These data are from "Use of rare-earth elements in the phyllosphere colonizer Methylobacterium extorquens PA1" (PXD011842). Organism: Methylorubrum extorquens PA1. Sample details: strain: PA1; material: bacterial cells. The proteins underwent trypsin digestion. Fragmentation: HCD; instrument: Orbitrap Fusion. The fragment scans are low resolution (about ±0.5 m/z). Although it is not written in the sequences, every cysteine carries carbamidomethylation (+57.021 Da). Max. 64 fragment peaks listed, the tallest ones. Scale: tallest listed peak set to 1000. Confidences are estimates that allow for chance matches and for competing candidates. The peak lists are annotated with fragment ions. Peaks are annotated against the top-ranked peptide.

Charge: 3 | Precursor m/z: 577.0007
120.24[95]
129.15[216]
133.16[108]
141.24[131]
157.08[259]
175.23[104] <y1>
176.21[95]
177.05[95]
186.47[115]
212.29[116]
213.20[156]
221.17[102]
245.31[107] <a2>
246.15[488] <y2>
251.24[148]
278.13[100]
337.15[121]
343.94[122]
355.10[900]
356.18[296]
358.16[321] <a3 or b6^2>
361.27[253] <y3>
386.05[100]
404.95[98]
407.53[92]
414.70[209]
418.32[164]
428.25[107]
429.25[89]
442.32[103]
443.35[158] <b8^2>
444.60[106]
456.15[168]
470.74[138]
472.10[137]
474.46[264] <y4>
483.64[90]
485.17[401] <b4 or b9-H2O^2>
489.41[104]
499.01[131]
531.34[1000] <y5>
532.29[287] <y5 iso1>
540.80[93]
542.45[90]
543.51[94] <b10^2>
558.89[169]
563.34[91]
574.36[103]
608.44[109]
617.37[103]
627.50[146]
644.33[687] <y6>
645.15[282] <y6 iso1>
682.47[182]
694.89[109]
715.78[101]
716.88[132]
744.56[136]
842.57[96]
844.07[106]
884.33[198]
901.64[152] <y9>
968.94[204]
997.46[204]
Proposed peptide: (carb)-TKLVETLGTVLGLDAR
Confidence: more likely than not, 65%
Other candidates: TK(carb)LVETLGTVLGLDAR - less likely, 15%
Too few site-determining ions to place the modification firmly.